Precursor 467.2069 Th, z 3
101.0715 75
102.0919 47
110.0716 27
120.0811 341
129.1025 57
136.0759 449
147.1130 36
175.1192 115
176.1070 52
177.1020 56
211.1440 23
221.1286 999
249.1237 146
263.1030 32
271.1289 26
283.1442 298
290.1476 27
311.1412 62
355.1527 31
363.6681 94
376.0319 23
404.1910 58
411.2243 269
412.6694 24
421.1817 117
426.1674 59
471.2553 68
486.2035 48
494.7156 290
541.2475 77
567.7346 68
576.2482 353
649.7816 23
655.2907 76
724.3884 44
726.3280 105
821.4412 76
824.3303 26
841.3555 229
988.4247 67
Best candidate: TFYFDANHNDR, 0.99
PTMs: none; Precursor mass error: +2.6 ppm; Protein's organism: Pristionchus pacificus
Assignments: 175.12 y1 | 290.15 y2 | 404.19 y3 | 541.25 y4 | 271.13 y4(2+) | 655.29 y5 | 726.33 y6 | 363.67 y6(2+) | 841.36 y7 | 421.18 y7(2+) | 988.42 y8 | 494.72 y8(2+) | 576.25 y9(2+) | 649.78 y10(2+) | 249.12 b2 | 355.15 y6-NH3(2+) | 824.33 y7-NH3 | 412.67 y7-NH3(2+) | 486.20 y8-NH3(2+) | 567.73 y9-NH3(2+) | 221.13 a2 | 263.10 int(FD) | 283.14 int(FY-CO) | 311.14 int(FY) | 426.17 int(YFD) | 110.07 immonium H | 120.08 immonium F | 136.08 immonium Y

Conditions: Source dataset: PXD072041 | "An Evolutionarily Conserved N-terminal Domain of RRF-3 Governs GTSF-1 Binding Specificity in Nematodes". The study's record names Caenorhabditis briggsae and Pristionchus pacificus. The sample: material: whole animals (gravid adults); genotype: wild type; treatment: IgG control (rabbit IgG); time: adult; extract: immunoprecipitation. Cleaved with trypsin. MS instrument: Q Exactive Plus | fragmentation: HCD.